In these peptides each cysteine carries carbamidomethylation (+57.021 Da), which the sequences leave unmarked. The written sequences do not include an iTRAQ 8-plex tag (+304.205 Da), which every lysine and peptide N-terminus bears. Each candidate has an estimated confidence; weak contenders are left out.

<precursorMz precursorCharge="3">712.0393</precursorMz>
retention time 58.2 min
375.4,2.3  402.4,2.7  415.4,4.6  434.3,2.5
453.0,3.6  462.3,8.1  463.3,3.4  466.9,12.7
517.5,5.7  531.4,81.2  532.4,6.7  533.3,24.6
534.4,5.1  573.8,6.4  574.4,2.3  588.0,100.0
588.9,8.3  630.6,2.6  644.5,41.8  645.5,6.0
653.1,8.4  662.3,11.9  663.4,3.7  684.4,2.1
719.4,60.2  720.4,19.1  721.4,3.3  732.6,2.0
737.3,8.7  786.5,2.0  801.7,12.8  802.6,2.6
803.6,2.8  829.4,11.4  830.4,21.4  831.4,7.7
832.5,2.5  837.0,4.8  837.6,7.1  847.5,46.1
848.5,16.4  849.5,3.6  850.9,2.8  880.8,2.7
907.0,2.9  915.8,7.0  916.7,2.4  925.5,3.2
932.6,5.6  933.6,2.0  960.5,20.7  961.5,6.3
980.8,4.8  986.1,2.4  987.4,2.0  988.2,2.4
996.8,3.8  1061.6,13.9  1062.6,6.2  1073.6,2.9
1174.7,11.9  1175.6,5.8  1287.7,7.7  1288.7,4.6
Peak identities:
462.3	y4+
533.3	y5+ +A
662.3	y6+ +E
719.4	y7+ +G
847.5	y8+ +Q
960.5	y9+ +L
1073.6	y10+ +L
850.9	y16++
434.3	b1+ +E
732.6	b4+ +RAA
803.6	b5+ +A
932.6	b6+ +E
466.9	b6++
1061.6	b7+ +E
531.4	b7++
1174.7	b8+ +L
588.0	b8++
1287.7	b9+ +L
644.5	b9++
801.7	b12++ +QGE
837.0	b13++ +A
980.8	b16++ +SAE
829.4	y8-H2O+
830.4	y8-NH3+
786.5	b5-NH3+
737.3	b11++ or y14++
463.3	y4+ M+1
534.4	y5+ M+1
663.4	y6+ M+1
720.4	y7+ M+1
831.4	y8-NH3+ M+1
848.5	y8+ M+1
933.6	b6+ M+1
961.5	y9+ M+1
1062.6	b7+ M+1
1175.6	b8+ M+1
1288.7	b9+ M+1
Peptide candidates:
  ERAAAEELLQGEASAER [near certain, 99%]
Modified residues: only the fixed ones; Calculated mass: 2133.0969 Da; Share of listed intensity explained: 85%; Measured neutral mass: 2133.096 Da; Order not shown by the fragments: R2-A4, S14-E16

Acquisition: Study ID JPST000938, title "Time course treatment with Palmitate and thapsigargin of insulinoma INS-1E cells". Sample source (organism): Rattus rattus. The peptides come from proteins digested with trypsin. Fragmentation by CID; spectra measured on LTQ Orbitrap Velos. Low-resolution MS/MS; allow 0.5 m/z on fragment masses.